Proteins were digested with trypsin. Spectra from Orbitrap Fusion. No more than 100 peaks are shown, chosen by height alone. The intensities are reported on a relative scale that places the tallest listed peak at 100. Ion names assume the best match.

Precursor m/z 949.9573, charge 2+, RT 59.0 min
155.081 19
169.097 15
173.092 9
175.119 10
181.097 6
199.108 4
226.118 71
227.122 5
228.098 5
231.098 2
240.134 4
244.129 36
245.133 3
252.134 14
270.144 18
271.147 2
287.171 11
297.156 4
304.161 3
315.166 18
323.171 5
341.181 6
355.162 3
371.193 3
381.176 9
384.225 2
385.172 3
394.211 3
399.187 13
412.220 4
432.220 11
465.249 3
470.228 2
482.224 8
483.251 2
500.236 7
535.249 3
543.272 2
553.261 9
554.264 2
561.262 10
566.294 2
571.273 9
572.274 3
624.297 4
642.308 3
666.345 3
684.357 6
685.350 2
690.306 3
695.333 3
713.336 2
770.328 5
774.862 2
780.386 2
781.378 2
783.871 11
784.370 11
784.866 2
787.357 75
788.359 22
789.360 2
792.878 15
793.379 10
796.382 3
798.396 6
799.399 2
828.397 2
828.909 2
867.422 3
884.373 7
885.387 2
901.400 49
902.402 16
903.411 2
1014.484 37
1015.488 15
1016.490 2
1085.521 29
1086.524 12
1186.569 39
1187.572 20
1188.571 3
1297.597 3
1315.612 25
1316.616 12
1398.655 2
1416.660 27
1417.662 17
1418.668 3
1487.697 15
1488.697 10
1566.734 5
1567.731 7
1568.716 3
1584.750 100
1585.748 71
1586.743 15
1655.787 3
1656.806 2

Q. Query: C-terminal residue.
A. Arginine, R.

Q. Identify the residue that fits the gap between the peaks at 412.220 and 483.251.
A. Gap of 71.031 observed, consistent with residue mass 71.037 for alanine (A).

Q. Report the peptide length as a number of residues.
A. It contains 18 residues.

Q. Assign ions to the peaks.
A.
| m/z | ion |
|---|---|
| 175.119 | y1+ |
| 304.161 | y2+ |
| 432.220 | y3+ |
| 561.262 | y4+ |
| 690.306 | y5+ |
| 787.357 | y6+ |
| 901.400 | y7+ |
| 1014.484 | y8+ |
| 1085.521 | y9+ |
| 1186.569 | y10+ |
| 1315.612 | y11+ |
| 1416.660 | y12+ |
| 1487.697 | y13+ |
| 1584.750 | y14+ |
| 792.878 | y14++ |
| 1655.787 | y15+ |
| 828.397 | y15++ |
| 173.092 | b2+ |
| 244.129 | b3+ |
| 315.166 | b4+ |
| 412.220 | b5+ |
| 483.251 | b6+ |
| 770.328 | y6-NH3+ |
| 884.373 | y7-NH3+ |
| 1297.597 | y11-H2O+ |
| 1398.655 | y12-H2O+ |
| 1566.734 | y14-H2O+ |
| 1567.731 | y14-NH3+ |
| 783.871 | y14-H2O++ |
| 155.081 | b2-H2O+ |
| 226.118 | b3-H2O+ |
| 297.156 | b4-H2O+ |
| 394.211 | b5-H2O+ |
| 465.249 | b6-H2O+ |
| 566.294 | b7-H2O+ |
| 695.333 | b8-H2O+ |
| 796.382 | b9-H2O+ |
| 867.422 | b10-H2O+ |
| 287.171 | a4+ |
| 384.225 | a5+ |
| 169.097 | internal-AP |
| 231.098 | internal-TE |
| 240.134 | internal-AAP |
| 252.134 | internal-PAT-H2O |
| 270.144 | internal-PAT |
| 341.181 | internal-TAAP |
| 399.187 | internal-PATE |
| 500.236 | internal-PATET |
| 571.273 | internal-PATETA |
| 227.122 | b3-H2O+ isotope |
| 245.133 | b3+ isotope |
| 271.147 | internal-PAT isotope |
| 572.274 | internal-PATETA isotope |
| 784.370 | y14-H2O++ isotope |
| 784.866 | y14-H2O++ 2nd isotope |
| 788.359 | y6+ isotope |
| 789.360 | y6+ 2nd isotope |
| 793.379 | y14++ isotope |
| 902.402 | y7+ isotope |
| 903.411 | y7+ 2nd isotope |
| 1015.488 | y8+ isotope |
| 1016.490 | y8+ 2nd isotope |
| 1086.524 | y9+ isotope |
| 1187.572 | y10+ isotope |
| 1188.571 | y10+ 2nd isotope |
| 1316.616 | y11+ isotope |
| 1417.662 | y12+ isotope |
| 1418.668 | y12+ 2nd isotope |
| 1488.697 | y13+ isotope |
| 1585.748 | y14+ isotope |
| 1586.743 | y14+ 2nd isotope |

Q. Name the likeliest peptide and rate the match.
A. ATAAPATETALNPEEQER
Estimated confidence: very strong, 99%

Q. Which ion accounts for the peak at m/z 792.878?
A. The ion y14++ accounts for m/z 792.878: the last 14 residues (PATETALNPEEQER), charge 2+.

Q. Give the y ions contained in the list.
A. y1, y2, y3, y4, y5, y6, y7, y8, y9, y10, y11, y12, y13, y14 and y15.

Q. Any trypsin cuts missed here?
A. No missed cleavages.